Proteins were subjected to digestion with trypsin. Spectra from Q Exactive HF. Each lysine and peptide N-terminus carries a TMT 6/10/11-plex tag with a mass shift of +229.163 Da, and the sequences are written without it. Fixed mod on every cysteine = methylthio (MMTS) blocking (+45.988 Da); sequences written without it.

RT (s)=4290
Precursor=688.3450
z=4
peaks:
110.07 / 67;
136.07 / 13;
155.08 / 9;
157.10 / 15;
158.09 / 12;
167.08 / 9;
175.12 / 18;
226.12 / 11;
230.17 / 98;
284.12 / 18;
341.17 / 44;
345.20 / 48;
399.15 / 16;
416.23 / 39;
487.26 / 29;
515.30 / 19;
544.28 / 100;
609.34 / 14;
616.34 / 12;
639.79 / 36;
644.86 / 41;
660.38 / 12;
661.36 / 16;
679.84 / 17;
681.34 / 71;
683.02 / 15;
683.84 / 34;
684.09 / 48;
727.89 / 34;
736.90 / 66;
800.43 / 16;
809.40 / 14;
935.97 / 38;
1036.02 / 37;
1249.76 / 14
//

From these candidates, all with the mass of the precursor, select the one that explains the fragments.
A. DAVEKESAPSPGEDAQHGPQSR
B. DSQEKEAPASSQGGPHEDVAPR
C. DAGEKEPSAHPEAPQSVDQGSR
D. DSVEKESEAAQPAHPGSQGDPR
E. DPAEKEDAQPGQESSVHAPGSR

A, peptide DAVEKESAPSPGEDAQHGPQSR. How many b and y ions match? 14 for A, 2 for B, 3 for C, 2 for D and 4 for E.

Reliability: near certain, 99%
Peak labels: y5 at 544.28 | whole tag at 230.17 | y6 at 681.34 | immonium H at 110.07 | b10++ at 736.90 | b1 at 345.20 | prec-NH3++++ at 684.09 | y6++ at 341.17 | b8++ at 644.86 | b2 at 416.23 | b14++ at 935.97 | y12++ at 639.79 | prec-H2O++++ at 683.84 | b10-H2O++ at 727.89 | y4 at 487.26 | b3 at 515.30 | int(PGE) at 284.12 | y1 at 175.12 | int(PGED) at 399.15 | b7++ at 609.34 | y7 at 809.40 | y1-NH3 at 158.09 | int(EKE) at 616.34 | int(PQ) at 226.12 | int(PG) at 155.08